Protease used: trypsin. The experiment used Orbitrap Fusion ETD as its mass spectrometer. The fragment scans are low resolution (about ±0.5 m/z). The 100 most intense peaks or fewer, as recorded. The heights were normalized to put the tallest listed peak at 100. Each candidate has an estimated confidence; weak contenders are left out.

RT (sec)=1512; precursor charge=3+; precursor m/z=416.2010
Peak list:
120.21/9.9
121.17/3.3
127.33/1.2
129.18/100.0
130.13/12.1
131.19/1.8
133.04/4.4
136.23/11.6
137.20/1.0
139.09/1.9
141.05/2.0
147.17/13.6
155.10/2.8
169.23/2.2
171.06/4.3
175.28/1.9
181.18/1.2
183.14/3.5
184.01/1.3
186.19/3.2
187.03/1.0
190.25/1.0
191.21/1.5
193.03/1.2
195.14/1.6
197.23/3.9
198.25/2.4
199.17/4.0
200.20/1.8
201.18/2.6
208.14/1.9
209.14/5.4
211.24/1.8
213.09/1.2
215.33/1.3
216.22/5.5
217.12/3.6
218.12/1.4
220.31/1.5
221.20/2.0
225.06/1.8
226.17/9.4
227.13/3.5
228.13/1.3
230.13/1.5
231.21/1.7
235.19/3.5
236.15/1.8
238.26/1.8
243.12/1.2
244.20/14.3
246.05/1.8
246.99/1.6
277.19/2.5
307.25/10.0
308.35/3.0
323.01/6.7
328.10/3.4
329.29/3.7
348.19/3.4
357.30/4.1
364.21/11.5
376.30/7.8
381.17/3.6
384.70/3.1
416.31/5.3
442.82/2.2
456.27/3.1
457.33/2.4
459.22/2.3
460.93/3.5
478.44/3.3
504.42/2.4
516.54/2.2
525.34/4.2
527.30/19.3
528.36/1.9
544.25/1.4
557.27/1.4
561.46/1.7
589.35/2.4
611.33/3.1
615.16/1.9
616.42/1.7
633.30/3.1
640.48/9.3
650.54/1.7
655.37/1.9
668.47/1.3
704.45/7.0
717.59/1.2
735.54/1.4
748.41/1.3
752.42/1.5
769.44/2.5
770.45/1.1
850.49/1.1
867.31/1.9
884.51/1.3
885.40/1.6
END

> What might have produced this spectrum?
SKFDNKYGC[Carbamidomethyl]K
Reliability: 99%

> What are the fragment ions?
147.17 is y1, 307.25 is y2, 364.21 is y3, 527.30 is y4, 769.44 is y6, 216.22 is b2, 478.44 is b4, 129.18 is y1-H2O, 199.17 is b2-NH3, 120.21 is Imm-F, 136.23 is Imm-Y, 528.36 is y4 iso1, 770.45 is y6 iso1

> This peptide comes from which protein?
Adenosylhomocysteinase (ahcY, A0AA94F647, Flavobacterium columnare), residues 193 to 202; the same sequence is also encoded elsewhere (other genes: 1).